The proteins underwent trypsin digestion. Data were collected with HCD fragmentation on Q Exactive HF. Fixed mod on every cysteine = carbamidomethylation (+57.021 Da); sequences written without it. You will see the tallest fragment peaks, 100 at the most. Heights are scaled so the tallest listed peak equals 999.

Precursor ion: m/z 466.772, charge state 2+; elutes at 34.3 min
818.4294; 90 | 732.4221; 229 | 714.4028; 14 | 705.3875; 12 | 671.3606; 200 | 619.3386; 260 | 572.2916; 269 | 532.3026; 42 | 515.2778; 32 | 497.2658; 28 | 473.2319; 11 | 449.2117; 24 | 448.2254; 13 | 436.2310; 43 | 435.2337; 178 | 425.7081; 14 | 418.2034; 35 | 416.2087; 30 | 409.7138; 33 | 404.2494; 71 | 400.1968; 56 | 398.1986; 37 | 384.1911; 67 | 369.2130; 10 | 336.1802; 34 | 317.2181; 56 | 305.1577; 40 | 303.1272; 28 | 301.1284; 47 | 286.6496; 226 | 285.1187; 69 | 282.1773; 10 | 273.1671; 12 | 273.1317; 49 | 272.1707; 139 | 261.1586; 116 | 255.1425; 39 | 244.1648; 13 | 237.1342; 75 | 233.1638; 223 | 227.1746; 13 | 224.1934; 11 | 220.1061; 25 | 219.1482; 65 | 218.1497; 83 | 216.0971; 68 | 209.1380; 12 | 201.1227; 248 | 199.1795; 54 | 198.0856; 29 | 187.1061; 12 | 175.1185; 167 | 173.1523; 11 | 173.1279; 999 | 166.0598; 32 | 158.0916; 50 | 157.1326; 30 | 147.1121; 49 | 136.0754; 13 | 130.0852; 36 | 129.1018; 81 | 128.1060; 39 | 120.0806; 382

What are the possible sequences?
1. SLLSQSVAK - secure, 99%

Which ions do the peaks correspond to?
129.1018	y1-H2O
130.0852	y1-NH3
147.1121	y1
173.1279	a2
201.1227	b2
218.1497	y2
285.1187	int SQS-H2O
303.1272	int SQS
317.2181	y3
404.2494	y4
515.2778	y5-NH3
532.3026	y5
619.3386	y6
732.4221	y7

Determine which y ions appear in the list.
y1, y2, y3, y4, y5, y6 and y7.

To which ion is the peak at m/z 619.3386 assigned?
m/z: 619.3386 | Ion: y6 | Description: the last 6 residues (SQSVAK), charge 1+

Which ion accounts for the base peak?
mz=173.1279; ion=a2; description=the first 2 residues (SL), charge 1+, minus CO